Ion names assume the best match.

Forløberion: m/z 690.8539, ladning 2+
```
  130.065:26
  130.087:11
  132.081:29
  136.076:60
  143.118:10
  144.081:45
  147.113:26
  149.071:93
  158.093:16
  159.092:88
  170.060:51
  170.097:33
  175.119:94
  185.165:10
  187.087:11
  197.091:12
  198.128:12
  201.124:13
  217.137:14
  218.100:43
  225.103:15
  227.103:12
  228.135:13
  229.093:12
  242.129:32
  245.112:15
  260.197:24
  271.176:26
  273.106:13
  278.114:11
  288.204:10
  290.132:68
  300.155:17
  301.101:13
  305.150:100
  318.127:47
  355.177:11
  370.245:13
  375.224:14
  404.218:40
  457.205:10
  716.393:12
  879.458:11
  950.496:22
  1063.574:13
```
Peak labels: 159.092: W immonium | 290.132: a2 | 136.076: Y immonium | 318.127: b2 | 147.113: y1 | 260.197: y2 | 950.496: y8 | 375.224: y3 | 1063.574: y9 | 716.393: y6 | 130.087: y1-NH3 | 879.458: y7 | 457.205: int. NNLD
Top candidate: WMIAYNNLDLK
Probability: 0.99
Mods: none
Formula: C64H97N15O17S
Precursor mass error: +1.8 ppm
Matched intensity: 32%
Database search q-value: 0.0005
From protein: C-1-tetrahydrofolate synthase, cytoplasmic (MTHFD1, A0A9L0SVF2)
Residues: 303-313
Taxon: Equus caballus
Order not shown by the fragments: W1-M2, N6-L8

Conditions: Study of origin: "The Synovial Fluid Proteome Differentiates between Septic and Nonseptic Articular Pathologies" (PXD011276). Organism of origin: Equus caballus. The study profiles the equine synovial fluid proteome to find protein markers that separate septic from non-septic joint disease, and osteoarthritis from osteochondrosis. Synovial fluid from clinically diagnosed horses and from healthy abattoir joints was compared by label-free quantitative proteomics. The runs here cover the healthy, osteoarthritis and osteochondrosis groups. Recorded for this sample: material: synovial fluid; health: healthy; collection: post mortem, abattoir; extract: ProteoMiner low-abundance protein enrichment, on-bead tryptic digest. Proteolytic enzyme: trypsin. Data were collected on Q Exactive.